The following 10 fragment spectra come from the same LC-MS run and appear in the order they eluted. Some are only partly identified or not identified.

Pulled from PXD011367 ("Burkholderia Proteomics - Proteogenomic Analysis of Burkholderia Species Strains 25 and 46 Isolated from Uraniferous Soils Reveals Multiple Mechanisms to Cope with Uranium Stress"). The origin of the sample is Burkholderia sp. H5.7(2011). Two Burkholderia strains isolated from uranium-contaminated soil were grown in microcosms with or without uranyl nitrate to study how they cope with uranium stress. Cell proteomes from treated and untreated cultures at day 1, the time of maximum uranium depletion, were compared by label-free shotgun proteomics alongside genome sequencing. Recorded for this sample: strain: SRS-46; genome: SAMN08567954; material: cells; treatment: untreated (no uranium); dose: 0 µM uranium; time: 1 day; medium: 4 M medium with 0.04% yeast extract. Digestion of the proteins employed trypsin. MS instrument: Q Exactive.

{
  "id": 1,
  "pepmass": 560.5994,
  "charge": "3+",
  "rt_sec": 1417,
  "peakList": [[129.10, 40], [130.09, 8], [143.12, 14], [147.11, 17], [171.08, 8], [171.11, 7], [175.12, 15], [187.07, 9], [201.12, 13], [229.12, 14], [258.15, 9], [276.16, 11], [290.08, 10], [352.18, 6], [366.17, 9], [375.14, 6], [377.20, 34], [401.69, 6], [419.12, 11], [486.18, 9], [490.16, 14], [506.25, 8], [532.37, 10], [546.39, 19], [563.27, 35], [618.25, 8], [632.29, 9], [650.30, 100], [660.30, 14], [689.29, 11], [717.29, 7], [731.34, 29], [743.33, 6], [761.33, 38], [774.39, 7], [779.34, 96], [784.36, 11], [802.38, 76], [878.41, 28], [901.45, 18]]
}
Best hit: (+43.01)-LKDMEAAVESGETEK
ID confidence: 80%
Alternative assignments: none of these 20%
Neutral mass: 1678.776 Da
Interpreted peaks: 129.10 [a1] | 130.09 [y1-NH3] | 143.12 [int. AV-CO] | 147.11 [y1] | 171.11 [int. AV] | 187.07 [int. GE] | 201.12 [int. VE-CO] | 229.12 [int. VE] | 258.15 [y2-H2O] | 276.16 [y2] | 366.17 [b6^2] | 377.20 [y3] | 401.69 [b7^2] | 506.25 [y4] | 563.27 [y5] | 632.29 [y6-H2O] | 650.30 [y6] | 660.30 [b5] | 731.34 [b6] | 761.33 [y7-H2O] | 774.39 [a7] | 779.34 [y7] | 784.36 [b7-H2O] | 802.38 [b7] | 878.41 [y8] | 901.45 [b8]

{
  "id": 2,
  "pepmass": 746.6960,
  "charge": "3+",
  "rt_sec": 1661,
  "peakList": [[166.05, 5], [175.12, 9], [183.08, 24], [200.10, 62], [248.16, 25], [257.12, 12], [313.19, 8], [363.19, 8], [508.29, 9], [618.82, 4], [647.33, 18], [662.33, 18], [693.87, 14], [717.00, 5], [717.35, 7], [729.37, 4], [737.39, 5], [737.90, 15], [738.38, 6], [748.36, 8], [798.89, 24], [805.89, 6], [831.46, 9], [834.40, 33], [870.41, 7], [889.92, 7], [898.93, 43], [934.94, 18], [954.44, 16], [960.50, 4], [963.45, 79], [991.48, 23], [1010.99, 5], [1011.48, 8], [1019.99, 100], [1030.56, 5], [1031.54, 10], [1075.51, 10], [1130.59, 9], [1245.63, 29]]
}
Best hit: AQIEEATSDYDRE(+57.02)KLQER
ID confidence: 30%
Alternative assignments: AQIEEATSDYDREKLQE(+57.02)R 30%; AQIEEATSDYDREK(+57.02)LQER 10%; none of these 30%
Neutral mass: 2237.066 Da
Interpreted peaks (top candidate): 175.12 [y1] | 183.08 [b2-NH3] | 200.10 [b2] | 313.19 [b3] | 508.29 [y7^2] | 647.33 [y9^2] | 748.36 [y11^2] | 798.89 [y12^2] | 834.40 [y13^2] | 889.92 [y14-H2O^2] | 898.93 [y14^2] | 954.44 [y15-H2O^2] | 963.45 [y15^2] | 1010.99 [y16-H2O^2] | 1011.48 [y16-NH3^2] | 1019.99 [y16^2] | 1075.51 [y17-NH3^2] | 1130.59 [y8]

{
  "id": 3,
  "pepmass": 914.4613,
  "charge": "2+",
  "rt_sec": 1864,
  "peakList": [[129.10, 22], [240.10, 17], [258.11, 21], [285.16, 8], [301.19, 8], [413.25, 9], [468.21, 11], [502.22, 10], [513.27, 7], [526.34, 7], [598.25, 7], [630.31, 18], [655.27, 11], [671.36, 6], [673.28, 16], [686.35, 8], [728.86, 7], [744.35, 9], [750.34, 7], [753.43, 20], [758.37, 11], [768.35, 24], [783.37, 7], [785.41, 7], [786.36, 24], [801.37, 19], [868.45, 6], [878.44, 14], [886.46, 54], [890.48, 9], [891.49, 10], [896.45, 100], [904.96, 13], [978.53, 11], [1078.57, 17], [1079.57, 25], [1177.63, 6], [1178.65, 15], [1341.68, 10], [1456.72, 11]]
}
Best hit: EQIDYVTSHGPIANGPK at M+2
ID confidence: 90%
Alternative assignments: none close
Elemental formula: C80H124N22O27
Intensity explained: 30%
Bond coverage: 6 of 16
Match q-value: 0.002
Neutral mass: 1826.908 Da (M+2 peak)
Order not shown by the fragments: E1-Q2, I3-Y5, T7-S8, G10-N14, G15-K17
Interpreted peaks: 129.10 [y1-H2O] | 240.10 [b2-H2O] | 258.11 [b2] | 301.19 [y3] | 468.21 [b4-H2O] | 753.43 [y8] | 783.37 [b15-NH3^2] | 890.48 [y9] | 891.49 [y9 M+1] | 904.96 [prec-NH3^2] | 1078.57 [y11] | 1079.57 [y11 M+1] | 1177.63 [y12]

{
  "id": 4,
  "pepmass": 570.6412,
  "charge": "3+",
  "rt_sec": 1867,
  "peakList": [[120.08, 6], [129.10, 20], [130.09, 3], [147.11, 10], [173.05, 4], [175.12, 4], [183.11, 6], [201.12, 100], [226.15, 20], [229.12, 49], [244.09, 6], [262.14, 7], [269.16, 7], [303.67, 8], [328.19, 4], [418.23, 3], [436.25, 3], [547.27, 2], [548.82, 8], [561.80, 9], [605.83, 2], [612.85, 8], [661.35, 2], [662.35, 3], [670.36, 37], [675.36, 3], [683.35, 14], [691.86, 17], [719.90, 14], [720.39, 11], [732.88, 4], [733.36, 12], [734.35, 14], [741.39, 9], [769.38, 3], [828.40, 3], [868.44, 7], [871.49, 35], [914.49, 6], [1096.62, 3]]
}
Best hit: unidentified
Neutral mass: 1708.902 Da

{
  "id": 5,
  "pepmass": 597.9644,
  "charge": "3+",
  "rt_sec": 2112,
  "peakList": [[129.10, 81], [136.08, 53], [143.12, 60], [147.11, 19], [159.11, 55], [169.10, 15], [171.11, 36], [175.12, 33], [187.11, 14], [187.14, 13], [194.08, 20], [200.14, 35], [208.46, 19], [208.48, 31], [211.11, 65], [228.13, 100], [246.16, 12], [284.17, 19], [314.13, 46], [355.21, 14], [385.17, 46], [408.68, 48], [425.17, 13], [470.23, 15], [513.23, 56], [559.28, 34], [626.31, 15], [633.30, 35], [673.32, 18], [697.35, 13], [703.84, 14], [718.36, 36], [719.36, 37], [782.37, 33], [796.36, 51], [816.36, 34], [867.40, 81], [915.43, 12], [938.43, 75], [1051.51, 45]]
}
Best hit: VQPTDAQLAAYYDAHK at M+1
ID confidence: 99%
Alternative assignments: none close
Elemental formula: C80H119N21O26
Intensity explained: 61%
Bond coverage: 10 of 15
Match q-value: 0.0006
Neutral mass: 1790.871 Da (M+1 peak)
Order not shown by the fragments: V1-Q2, P3-Q7
Interpreted peaks: 129.10 [y1-H2O] | 136.08 [imm. Y] | 147.11 [y1] | 200.14 [a2] | 211.11 [b2-NH3] | 228.13 [b2] | 284.17 [y2] | 314.13 [int. PTD] | 355.21 [y3] | 385.17 [int. PTDA] | 470.23 [y4] | 513.23 [int. PTDAQ] | 626.31 [int. PTDAQL] | 633.30 [y5] | 782.37 [y14^2] | 796.36 [y6] | 867.40 [y7] | 938.43 [y8] | 1051.51 [y9]

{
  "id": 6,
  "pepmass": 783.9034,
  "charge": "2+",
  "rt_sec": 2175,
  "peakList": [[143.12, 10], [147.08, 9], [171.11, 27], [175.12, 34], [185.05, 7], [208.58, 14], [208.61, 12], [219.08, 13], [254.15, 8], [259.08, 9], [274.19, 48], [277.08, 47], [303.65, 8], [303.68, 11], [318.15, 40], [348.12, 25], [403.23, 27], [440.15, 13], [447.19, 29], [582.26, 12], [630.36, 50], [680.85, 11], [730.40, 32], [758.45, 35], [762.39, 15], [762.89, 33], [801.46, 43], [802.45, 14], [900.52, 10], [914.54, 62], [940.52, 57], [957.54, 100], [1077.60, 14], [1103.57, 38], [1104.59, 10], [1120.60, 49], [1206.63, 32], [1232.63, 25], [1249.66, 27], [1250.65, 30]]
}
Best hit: VAM(+15.99)EYGVK(+43.01)NLEVR
ID confidence: 90%
Alternative assignments: none close
Elemental formula: C67H111N19O22S
Mass error: +3.2 ppm
Intensity explained: 65%
Bond coverage: 10 of 12
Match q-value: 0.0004
Neutral mass: 1565.792 Da
Order not shown by the fragments: V1-A2, N9-L10
Interpreted peaks: 143.12 [a2] | 171.11 [b2] | 175.12 [y1] | 219.08 [int. AM(+15.99)] | 254.15 [b3-CH4SO] | 259.08 [int. M(+15.99)E-H2O] | 274.19 [y2] | 277.08 [int. M(+15.99)E] | 318.15 [b3] | 348.12 [int. AM(+15.99)E] | 403.23 [y3] | 440.15 [int. M(+15.99)EY] | 447.19 [b4] | 630.36 [y5] | 801.46 [y6] | 900.52 [y7] | 940.52 [y8-NH3] | 957.54 [y8] | 1103.57 [y9-NH3] | 1232.63 [y10-NH3] | 1249.66 [y10] | 1250.65 [y10 M+1]

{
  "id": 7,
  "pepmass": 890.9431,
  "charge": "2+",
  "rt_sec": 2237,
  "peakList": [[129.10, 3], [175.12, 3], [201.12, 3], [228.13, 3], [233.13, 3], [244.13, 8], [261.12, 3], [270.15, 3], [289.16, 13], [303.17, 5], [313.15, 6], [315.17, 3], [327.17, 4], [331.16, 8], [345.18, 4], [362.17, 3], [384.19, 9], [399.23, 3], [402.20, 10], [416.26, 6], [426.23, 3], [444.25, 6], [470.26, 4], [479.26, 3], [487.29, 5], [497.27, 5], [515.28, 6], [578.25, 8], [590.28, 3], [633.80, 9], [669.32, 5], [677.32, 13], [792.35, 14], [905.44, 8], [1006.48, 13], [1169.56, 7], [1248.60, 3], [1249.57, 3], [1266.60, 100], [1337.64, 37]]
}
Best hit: no peptide assigned
Neutral mass: 1779.872 Da

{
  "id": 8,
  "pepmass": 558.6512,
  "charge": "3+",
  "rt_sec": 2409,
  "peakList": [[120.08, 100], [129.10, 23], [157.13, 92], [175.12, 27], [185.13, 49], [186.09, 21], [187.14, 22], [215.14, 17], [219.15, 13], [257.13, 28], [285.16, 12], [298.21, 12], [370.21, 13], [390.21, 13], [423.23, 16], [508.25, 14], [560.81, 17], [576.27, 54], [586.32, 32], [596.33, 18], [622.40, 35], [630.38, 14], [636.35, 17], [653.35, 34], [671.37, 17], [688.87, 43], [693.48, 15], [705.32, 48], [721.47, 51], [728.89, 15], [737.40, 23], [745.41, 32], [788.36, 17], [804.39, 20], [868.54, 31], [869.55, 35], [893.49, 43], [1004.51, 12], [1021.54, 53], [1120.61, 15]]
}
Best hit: LRPLAAVFVEGETNR at M+2
ID confidence: 99%
Alternative assignments: none close
Elemental formula: C74H122N22O22
Intensity explained: 40%
Bond coverage: 8 of 14
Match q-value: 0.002
Neutral mass: 1672.932 Da (M+2 peak)
Order not shown by the fragments: L1-P3, L4-A6, G11-E12, T13-N14
Interpreted peaks: 120.08 [imm. F] | 175.12 [y1] | 390.21 [y3] | 576.27 [y5] | 622.40 [b6] | 653.35 [y12^2] | 693.48 [a7] | 705.32 [y6] | 721.47 [b7] | 804.39 [y7] | 868.54 [b8] | 869.55 [b8 M+1]

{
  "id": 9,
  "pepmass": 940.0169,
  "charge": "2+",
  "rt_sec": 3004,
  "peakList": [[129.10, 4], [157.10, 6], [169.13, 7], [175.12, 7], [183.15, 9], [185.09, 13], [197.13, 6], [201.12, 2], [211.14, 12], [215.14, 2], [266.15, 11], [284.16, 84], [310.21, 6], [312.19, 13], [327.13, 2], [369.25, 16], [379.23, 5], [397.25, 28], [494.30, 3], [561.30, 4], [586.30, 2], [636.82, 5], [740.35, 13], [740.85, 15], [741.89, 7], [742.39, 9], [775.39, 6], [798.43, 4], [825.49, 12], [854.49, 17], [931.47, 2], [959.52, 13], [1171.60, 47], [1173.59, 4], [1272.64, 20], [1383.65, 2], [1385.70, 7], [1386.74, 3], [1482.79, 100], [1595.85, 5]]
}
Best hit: SPVLPITPDAIVDE(+57.02)TVR
ID confidence: 70%
Alternative assignments: none of these 30%
Neutral mass: 1878.019 Da
Interpreted peaks: 157.10 [a2] | 169.13 [int. PV-CO] | 175.12 [y1] | 183.15 [int. LP-CO] | 185.09 [b2] | 197.13 [int. PV] | 201.12 [int. TV] | 211.14 [int. LP] | 215.14 [int. IT] | 266.15 [b3-H2O] | 284.16 [b3] | 310.21 [int. PVL] | 312.19 [int. PIT] | 369.25 [a4] | 379.23 [b4-H2O] | 397.25 [b4] | 494.30 [b5] | 561.30 [y4] | 586.30 [y10^2] | 636.82 [y11^2] | 741.89 [y13^2] | 742.39 [y13^2 M+1] | 775.39 [y6] | 798.43 [y14^2] | 959.52 [y8] | 1171.60 [y10] | 1272.64 [y11] | 1482.79 [y13] | 1595.85 [y14]

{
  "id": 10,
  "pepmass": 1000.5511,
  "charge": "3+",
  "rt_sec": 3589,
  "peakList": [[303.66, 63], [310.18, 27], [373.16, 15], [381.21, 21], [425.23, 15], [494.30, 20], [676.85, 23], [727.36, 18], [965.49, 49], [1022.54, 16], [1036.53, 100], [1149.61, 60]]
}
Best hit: ALKPGAGGELQLTDAIEALLADEQVLAYK at M+2
ID confidence: 55%
Alternative assignments: none of these 45%
Neutral mass: 2998.631 Da (M+2 peak)
Interpreted peaks: 310.18 [y2] | 381.21 [y3] | 494.30 [y4] | 965.49 [y8] | 1036.53 [y9] | 1149.61 [y10]